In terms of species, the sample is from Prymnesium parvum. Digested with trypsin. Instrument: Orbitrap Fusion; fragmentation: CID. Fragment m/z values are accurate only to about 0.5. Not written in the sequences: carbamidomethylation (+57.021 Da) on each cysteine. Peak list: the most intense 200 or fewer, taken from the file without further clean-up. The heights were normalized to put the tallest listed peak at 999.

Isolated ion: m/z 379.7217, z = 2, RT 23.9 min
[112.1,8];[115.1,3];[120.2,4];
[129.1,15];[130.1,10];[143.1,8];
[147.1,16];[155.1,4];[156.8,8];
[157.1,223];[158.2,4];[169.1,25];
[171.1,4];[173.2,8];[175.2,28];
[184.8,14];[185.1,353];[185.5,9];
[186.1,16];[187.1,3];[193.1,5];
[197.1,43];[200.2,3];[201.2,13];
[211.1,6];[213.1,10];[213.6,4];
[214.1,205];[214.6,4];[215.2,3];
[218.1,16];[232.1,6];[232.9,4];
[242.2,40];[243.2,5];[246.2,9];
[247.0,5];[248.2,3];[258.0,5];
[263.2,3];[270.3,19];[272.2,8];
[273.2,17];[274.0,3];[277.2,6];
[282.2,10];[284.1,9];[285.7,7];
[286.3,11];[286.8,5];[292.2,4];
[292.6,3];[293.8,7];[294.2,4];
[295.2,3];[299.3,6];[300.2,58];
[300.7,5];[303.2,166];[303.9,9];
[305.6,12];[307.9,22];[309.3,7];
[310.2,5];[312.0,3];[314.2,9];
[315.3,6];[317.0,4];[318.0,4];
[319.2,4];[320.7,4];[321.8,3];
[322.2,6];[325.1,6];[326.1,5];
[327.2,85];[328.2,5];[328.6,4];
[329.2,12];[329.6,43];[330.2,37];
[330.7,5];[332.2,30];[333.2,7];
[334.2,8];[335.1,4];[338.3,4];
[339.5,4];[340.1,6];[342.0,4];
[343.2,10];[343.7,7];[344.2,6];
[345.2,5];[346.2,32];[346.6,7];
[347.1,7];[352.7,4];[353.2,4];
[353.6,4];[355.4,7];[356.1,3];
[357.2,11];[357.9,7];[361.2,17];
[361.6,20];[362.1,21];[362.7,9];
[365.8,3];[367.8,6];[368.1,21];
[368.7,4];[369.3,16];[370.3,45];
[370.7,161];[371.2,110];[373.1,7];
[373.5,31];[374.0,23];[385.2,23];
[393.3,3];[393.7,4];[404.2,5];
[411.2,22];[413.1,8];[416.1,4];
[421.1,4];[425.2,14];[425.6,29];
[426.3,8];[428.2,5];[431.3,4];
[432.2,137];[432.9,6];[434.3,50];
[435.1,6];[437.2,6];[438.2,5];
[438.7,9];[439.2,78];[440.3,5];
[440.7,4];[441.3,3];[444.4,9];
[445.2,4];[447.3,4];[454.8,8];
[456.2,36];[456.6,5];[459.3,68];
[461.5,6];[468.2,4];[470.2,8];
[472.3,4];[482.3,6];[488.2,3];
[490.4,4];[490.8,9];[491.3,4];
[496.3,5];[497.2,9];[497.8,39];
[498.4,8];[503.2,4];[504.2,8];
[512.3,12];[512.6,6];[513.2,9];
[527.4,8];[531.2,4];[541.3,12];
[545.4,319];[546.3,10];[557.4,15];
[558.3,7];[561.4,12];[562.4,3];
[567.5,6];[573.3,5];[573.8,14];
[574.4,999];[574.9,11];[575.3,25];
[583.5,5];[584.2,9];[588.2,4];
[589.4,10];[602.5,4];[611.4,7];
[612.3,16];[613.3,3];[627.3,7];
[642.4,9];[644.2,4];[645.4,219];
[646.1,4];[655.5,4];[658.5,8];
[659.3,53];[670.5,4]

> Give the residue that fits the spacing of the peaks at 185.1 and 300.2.
Observed difference: 115.1. Matching residue: aspartate (D). Residue mass: 115.0.

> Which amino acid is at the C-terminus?
K, lysine.

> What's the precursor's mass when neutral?
Subtract 1.00728 from the m/z and multiply the result by 2: 757.429 Da.

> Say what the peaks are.
574.4 is y5, 185.1 is b2, 157.1 is a2, 645.4 is y6, 370.7 is precursor-H2O++, 459.3 is y4, 300.2 is b3, 346.2 is y3, 385.2 is a4

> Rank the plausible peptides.
* LADLQAK - confident, 98%

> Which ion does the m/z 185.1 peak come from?
The annotation at m/z 185.1 is b2, which stands for the first 2 residues (LA), charge 1+.

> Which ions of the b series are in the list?
b2 and b3.